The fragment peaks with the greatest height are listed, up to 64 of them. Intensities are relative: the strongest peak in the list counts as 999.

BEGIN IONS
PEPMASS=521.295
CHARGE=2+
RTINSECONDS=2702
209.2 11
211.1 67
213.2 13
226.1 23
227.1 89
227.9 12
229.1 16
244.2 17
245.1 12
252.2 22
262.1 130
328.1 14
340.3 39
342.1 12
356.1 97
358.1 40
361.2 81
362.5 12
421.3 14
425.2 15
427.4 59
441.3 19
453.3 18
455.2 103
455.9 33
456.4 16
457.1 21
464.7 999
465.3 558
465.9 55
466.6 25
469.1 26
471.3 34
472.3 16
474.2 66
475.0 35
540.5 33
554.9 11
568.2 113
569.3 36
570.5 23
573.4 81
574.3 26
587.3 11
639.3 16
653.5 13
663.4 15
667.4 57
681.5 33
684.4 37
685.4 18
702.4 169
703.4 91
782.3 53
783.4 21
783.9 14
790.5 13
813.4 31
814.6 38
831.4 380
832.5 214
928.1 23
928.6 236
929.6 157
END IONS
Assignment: LPEEVLVDK
Estimated confidence: confident, 99%
PTMs: none
Formula: C47H80N10O16
Bond coverage: 7 of 8
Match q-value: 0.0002
Measured neutral mass: 1040.575 Da
Residues the ladder does not order: D8-K9
Peak identities:
- b2, 211.1
- y2, 262.1
- b3, 340.3
- y3, 361.2
- y8²⁺, 464.7
- b4, 469.1
- y4, 474.2
- b5, 568.2
- b5+i, 569.3
- y5, 573.4
- y5+i, 574.3
- b6, 681.5
- y6-H2O, 684.4
- y6, 702.4
- y6+i, 703.4
- y7-H2O, 813.4
- y7, 831.4
- y7+i, 832.5
- y8, 928.6
- y8+i, 929.6

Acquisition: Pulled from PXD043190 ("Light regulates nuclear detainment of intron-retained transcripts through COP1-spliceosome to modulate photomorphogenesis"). Sample from Arabidopsis thaliana. The protease here was trypsin. MS/MS on Orbitrap Fusion, fragmentation by HCD. Expect fragment mass errors of up to 0.5 m/z.